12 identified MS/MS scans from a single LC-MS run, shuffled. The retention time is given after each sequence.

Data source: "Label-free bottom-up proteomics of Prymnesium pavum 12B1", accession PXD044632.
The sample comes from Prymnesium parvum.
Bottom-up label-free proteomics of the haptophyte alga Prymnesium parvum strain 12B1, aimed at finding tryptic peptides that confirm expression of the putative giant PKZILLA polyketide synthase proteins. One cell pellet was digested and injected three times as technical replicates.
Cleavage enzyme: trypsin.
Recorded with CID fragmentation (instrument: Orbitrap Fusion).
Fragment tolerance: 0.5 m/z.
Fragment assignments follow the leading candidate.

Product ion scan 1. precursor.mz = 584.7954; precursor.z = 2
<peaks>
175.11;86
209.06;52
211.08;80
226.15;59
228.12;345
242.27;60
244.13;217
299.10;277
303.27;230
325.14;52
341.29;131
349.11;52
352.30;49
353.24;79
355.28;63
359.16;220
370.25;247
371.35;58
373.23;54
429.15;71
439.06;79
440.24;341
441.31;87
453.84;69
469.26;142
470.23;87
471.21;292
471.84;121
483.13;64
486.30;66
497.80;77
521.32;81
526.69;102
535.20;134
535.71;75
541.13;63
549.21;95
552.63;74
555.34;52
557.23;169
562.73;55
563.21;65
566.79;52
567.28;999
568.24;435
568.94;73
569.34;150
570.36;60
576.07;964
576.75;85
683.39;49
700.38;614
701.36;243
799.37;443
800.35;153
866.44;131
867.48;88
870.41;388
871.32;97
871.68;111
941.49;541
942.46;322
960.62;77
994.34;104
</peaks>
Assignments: y1 175.11 | y2 303.27 | y3 440.24 | y4 569.34 | y5 700.38 | y6 799.37 | y7 870.41 | y8 941.49 | y8++ 471.21 | y9++ 535.20 | b2 228.12 | b3 299.10 | b4 370.25 | b5 469.26 | b8 866.44 | y5-NH3 683.39 | b2-NH3 211.08 | b4-H2O 352.30 | b4-NH3 353.24 | p-H2O++ 576.07 | b4 isotope 371.35 | y3 isotope 441.31 | y4 isotope 570.36 | y5 isotope 701.36 | y6 isotope 800.35 | b8 isotope 867.48 | y7 isotope 871.32 | y8 isotope 942.46
Match: VQAAVMEHQR, probability 99%
tR = 17.9 min

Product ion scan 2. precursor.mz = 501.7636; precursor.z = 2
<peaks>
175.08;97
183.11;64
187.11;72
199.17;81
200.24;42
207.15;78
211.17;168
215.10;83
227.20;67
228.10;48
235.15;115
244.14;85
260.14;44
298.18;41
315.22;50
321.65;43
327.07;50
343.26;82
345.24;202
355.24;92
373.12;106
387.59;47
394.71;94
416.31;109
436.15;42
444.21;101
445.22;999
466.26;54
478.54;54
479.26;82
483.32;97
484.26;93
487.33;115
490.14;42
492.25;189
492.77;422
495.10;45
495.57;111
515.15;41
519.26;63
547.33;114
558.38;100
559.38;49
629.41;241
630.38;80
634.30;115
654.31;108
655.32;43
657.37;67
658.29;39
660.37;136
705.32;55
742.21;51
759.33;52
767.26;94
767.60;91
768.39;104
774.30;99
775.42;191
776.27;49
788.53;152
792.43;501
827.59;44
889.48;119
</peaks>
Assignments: y2 244.14 | y3 315.22 | y5 519.26 | y5++ 260.14 | y6 634.30 | y7 705.32 | y8 792.43 | y9 889.48 | y9++ 445.22 | b2 211.17 | b8 759.33 | y2-NH3 227.20 | y4-H2O 444.21 | y8-NH3 775.42 | b5-H2O 466.26 | a2 183.11 | p-H2O++ 492.77 | y8-NH3 isotope 776.27
Match: LPSADGFAPK, probability 99%
tR = 57.2 min

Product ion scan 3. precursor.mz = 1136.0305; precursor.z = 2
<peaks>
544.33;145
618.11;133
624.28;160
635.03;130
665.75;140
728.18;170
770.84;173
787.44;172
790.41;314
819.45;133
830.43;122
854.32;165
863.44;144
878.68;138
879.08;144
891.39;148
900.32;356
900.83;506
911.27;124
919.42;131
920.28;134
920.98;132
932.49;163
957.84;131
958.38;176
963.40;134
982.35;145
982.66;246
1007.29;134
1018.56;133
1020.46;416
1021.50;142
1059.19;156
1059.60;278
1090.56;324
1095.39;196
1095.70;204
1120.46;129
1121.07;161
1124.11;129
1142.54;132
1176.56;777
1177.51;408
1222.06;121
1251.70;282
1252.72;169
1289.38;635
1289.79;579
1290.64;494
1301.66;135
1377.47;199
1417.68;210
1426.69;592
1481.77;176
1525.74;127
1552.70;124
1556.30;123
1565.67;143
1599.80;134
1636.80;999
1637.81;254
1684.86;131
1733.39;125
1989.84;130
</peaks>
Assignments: y8 790.41 | y9 919.42 | y10 1020.46 | y12 1176.56 | y13 1289.79 | y14 1426.69 | y16 1636.80 | y17++ 900.83 | b8 982.66 | b9 1095.70 | b11 1251.70 | b13 1481.77 | b14 1552.70 | y10 isotope 1021.50 | y12 isotope 1177.51 | b11 isotope 1252.72 | y13 isotope 1290.64 | y16 isotope 1637.81
Match: LGWDYPLHLGVTEAGEGEDGR, probability 99%
tR = 98.9 min

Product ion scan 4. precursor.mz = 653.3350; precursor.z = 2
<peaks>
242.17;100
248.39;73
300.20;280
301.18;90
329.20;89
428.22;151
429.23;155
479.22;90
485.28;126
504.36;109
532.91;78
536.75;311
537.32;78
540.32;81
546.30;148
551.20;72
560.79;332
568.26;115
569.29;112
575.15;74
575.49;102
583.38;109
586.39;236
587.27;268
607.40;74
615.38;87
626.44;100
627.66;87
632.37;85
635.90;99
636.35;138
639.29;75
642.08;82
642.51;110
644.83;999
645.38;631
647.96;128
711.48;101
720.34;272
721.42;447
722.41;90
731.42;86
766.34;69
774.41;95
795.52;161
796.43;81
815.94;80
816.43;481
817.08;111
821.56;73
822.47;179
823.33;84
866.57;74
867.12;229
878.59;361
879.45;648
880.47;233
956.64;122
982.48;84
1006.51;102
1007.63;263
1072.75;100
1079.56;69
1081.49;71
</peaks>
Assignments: y2 248.39 | y6 720.34 | y7 821.56 | y8 878.59 | y9 1006.51 | y10++ 560.79 | b3 300.20 | b4 428.22 | b5 485.28 | b6 586.39 | b6-H2O 568.26 | p-H2O++ 644.83
Match: DALQGTPFDLTK, probability 99%
tR = 92.5 min

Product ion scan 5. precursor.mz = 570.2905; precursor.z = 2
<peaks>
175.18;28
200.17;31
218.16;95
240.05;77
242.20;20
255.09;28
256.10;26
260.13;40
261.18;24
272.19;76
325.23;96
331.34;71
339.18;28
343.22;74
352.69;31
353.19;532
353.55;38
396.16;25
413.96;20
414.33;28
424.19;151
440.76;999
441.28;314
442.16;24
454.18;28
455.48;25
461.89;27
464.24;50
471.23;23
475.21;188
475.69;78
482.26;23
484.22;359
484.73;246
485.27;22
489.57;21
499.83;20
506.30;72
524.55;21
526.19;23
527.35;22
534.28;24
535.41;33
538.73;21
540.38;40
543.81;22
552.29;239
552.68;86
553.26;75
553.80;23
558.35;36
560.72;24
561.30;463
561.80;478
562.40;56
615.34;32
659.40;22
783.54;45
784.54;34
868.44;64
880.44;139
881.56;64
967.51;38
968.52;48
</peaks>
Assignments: y1 175.18 | y2 272.19 | y3 343.22 | y4 414.33 | y5 471.23 | y6 558.35 | y7 615.34 | y9 783.54 | y10 880.44 | y10++ 440.76 | y11 967.51 | y11++ 484.22 | b3 260.13 | b11 868.44 | y3-H2O 325.23 | y6-H2O 540.38 | y11-H2O++ 475.21 | b3-H2O 242.20 | b4-H2O 339.18 | p-H2O++ 561.30 | y10 isotope 881.56
Match: TASPPAGSGAAPR, probability 99%
tR = 17.6 min

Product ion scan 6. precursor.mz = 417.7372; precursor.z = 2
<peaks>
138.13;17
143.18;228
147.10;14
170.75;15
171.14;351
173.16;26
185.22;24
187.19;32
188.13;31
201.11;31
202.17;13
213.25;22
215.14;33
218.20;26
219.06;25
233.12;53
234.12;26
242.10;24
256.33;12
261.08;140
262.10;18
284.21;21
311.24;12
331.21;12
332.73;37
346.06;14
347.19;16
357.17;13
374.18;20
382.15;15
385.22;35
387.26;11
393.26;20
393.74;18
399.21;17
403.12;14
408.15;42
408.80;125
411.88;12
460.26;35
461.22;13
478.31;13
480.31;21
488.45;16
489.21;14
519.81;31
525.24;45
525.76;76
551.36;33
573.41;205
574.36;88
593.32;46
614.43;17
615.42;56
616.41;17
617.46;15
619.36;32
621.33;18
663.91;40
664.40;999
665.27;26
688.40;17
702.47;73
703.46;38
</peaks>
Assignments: y2 218.20 | y5 593.32 | y6 664.40 | b2 171.14 | b3 242.10 | y2-NH3 201.11 | a2 143.18 | p-H2O++ 408.80 | y6 isotope 665.27
Match: AVADFLAK, probability 99%
tR = 62.4 min

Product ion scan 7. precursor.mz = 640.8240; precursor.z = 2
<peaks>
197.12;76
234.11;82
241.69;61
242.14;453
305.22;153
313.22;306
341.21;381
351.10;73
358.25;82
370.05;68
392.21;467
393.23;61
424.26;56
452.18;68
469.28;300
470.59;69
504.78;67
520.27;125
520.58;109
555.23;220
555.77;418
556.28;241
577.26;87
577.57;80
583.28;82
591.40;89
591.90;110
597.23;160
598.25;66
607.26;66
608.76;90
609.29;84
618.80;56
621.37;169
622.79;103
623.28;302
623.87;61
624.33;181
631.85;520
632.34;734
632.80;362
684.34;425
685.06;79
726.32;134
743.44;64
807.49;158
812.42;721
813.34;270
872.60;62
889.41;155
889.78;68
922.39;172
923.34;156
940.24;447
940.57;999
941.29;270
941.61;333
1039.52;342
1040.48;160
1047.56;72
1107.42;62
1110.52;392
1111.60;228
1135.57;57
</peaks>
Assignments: y2 234.11 | y3 305.22 | y4 392.21 | y5 555.23 | y6 684.34 | y7 812.42 | y8 940.57 | y9 1039.52 | y9++ 520.27 | y10 1110.52 | y10++ 555.77 | y11++ 591.40 | b3 242.14 | b4 341.21 | b5 469.28 | b6 597.23 | b7 726.32 | b8 889.41 | b10 1047.56 | y8-H2O 922.39 | b5-NH3 452.18 | a4 313.22 | p-H2O++ 631.85 | y4 isotope 393.23 | b6 isotope 598.25 | y7 isotope 813.34 | y9 isotope 1040.48 | y10 isotope 1111.60
Match: VAAVQQEYSASK, probability 99%
tR = 30.1 min

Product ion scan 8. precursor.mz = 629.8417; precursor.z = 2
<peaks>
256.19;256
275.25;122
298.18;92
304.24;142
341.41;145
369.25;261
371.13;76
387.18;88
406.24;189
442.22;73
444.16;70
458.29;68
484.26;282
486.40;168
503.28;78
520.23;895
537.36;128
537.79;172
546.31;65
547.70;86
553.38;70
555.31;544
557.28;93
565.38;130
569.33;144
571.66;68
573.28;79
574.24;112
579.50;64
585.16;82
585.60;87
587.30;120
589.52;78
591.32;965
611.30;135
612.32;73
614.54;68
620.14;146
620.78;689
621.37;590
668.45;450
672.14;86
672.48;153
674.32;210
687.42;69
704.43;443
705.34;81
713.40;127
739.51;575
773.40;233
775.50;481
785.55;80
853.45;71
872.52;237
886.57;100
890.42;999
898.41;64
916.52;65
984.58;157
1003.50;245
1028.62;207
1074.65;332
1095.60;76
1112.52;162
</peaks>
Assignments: y2 275.25 | y3 406.24 | y4 520.23 | y5 591.32 | y6 704.43 | y7 775.50 | y8 890.42 | y9 1003.50 | y10 1074.65 | y10++ 537.79 | b3 256.19 | b4 369.25 | b5 484.26 | b6 555.31 | b7 668.45 | b8 739.51 | b9 853.45 | b10 984.58 | b11 1112.52 | y4-NH3 503.28 | y5-NH3 574.24 | y6-NH3 687.42 | b6-H2O 537.36 | b11-NH3 1095.60 | p-H2O++ 620.78 | y6 isotope 705.34
Match: LAALDALANMQK, probability 99%
tR = 91.0 min

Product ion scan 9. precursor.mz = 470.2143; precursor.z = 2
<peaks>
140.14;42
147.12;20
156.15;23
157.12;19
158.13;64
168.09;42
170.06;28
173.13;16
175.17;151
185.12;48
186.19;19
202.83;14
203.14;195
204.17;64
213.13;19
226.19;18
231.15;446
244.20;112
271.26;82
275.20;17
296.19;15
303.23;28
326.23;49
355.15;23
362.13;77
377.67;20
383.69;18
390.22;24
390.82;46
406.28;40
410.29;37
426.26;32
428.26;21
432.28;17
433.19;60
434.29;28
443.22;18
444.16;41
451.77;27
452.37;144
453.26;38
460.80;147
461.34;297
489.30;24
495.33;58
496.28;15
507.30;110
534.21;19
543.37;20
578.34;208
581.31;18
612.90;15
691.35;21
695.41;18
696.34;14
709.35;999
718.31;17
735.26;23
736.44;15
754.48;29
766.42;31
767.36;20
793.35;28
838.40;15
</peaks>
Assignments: y1 147.12 | y3 406.28 | y4 507.30 | y5 578.34 | y6 709.35 | b2 231.15 | b3 362.13 | b4 433.19 | b7 793.35 | y4-H2O 489.30 | y6-H2O 691.35 | a2 203.14 | p-H2O++ 461.34
Match: TEMATMQK, probability 99%
tR = 19.5 min

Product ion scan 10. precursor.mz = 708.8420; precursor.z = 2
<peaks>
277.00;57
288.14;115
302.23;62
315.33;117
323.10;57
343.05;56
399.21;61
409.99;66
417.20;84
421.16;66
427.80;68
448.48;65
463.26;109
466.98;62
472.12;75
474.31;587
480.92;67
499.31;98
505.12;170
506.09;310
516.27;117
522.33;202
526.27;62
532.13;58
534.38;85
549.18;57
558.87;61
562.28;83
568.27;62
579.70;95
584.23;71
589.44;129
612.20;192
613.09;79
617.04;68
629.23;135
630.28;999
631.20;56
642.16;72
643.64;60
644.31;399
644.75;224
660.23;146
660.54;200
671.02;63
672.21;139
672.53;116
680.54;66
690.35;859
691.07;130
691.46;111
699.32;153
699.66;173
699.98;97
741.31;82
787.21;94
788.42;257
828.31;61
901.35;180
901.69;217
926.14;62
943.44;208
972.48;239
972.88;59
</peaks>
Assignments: y5 474.31 | y6 589.44 | y7 660.54 | y8 788.42 | y9 901.69 | y10 972.48 | y11++ 522.33 | y14++ 680.54 | b6 516.27 | b7 629.23 | b9 828.31 | b10 943.44 | y4-H2O 399.21 | b6-NH3 499.31 | b7-NH3 612.20 | y4 or a5 417.20 | p-H2O++ 699.98 | b7-NH3 isotope 613.09
Match: GSNDAALQADGGGKR, probability 99%
tR = 14.6 min

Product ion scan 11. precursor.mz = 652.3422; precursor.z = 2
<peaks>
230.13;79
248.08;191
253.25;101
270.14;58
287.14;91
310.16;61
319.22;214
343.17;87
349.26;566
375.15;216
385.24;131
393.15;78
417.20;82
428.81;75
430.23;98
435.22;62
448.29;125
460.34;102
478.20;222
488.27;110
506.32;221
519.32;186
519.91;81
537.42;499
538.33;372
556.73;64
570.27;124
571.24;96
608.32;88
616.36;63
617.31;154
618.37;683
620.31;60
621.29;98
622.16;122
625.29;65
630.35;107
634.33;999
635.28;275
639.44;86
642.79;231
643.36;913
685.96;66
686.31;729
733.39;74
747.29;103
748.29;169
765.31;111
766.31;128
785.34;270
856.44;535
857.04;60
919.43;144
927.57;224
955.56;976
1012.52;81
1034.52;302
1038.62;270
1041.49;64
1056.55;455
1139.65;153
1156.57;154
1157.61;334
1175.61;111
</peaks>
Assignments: y2 248.08 | y3 349.26 | y4 448.29 | y5 519.32 | y6 618.37 | y6++ 310.16 | y7 733.39 | y9 919.43 | y9++ 460.34 | y10 1034.52 | b2 270.14 | b3 385.24 | b6 686.31 | b7 785.34 | b7++ 393.15 | b8 856.44 | b8++ 428.81 | b9 955.56 | b10 1056.55 | b11 1157.61 | y2-H2O 230.13 | y4-H2O 430.23 | b2-NH3 253.25 | b10-H2O 1038.62 | b11-H2O 1139.65 | p-H2O++ 643.36
Match: IRDGEDVAVTTK, probability 99%
tR = 25.2 min

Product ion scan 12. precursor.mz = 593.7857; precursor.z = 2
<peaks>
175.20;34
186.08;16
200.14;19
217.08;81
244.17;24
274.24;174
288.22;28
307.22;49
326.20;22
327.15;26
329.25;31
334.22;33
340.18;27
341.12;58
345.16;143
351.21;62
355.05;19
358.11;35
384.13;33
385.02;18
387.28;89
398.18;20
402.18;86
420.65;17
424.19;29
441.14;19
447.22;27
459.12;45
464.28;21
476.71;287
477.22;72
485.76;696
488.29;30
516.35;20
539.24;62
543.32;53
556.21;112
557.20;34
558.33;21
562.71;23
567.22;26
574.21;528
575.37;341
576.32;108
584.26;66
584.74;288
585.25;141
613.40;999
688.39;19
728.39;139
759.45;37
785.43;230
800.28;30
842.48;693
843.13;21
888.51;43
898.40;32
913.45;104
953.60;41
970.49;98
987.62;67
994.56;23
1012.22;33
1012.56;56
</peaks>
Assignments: y1 175.20 | y2 274.24 | y3 387.28 | y4 516.35 | y5 613.40 | y5++ 307.22 | y6 728.39 | y7 785.43 | y8 842.48 | y9 970.49 | y9++ 485.76 | y10++ 543.32 | b2 217.08 | b3 345.16 | b4 402.18 | b5 459.12 | b6 574.21 | b8 800.28 | b9 913.45 | b10 1012.56 | b3-H2O 327.15 | b4-H2O 384.13 | b6-H2O 556.21 | b10-H2O 994.56 | p-H2O++ 584.74
Match: TDQGGDPEIVR, probability 99%
tR = 32.1 min